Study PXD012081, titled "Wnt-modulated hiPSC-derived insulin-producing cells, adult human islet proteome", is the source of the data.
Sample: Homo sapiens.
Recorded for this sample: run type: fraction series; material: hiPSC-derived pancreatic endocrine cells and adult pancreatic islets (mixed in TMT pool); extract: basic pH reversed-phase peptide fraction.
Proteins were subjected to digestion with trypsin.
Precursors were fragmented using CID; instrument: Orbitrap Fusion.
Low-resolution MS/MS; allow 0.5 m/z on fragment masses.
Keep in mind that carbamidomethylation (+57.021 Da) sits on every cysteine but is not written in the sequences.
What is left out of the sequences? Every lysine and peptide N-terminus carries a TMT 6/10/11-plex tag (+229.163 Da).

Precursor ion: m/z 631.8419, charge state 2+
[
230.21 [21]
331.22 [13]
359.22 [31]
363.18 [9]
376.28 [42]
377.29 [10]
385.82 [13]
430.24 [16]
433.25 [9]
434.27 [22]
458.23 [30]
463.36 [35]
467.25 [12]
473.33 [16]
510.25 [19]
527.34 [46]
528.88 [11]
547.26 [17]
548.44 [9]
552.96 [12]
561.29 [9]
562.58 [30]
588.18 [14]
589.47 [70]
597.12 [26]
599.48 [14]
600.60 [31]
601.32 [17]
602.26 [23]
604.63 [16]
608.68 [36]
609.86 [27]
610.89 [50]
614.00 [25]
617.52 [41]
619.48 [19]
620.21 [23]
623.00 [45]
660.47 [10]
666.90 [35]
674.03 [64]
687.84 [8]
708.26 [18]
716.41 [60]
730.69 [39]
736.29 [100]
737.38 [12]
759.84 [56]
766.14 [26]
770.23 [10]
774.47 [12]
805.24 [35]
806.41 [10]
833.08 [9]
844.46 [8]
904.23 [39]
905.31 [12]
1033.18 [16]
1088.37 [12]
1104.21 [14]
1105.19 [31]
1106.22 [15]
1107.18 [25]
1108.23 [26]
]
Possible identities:
1) EVMFPPGTR: 0.99
Modifications: only the fixed ones
Elemental formula: C54[13C]4H92N13[15N]O15S
Precursor mass error: +0.1 ppm
Intensity explained: 35%
Bonds covered: 5 of 8
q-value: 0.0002
Species: Homo sapiens
Residues the ladder does not order: P5-T8
Identified fragments: 527.34 [y5]; 674.03 [y6]; 805.24 [y7]; 904.23 [y8]; 359.22 [b1]; 458.23 [b2]; 589.47 [b3]; 736.29 [b4]; 1088.37 [b8]; 510.25 [y5-NH3]; 331.22 [a1]; 561.29 [a3]; 430.24 [y4 or a2]; 623.00 [parent-H2O^2+]; 737.38 [b4 isotope]; 806.41 [y7 isotope]; 905.31 [y8 isotope]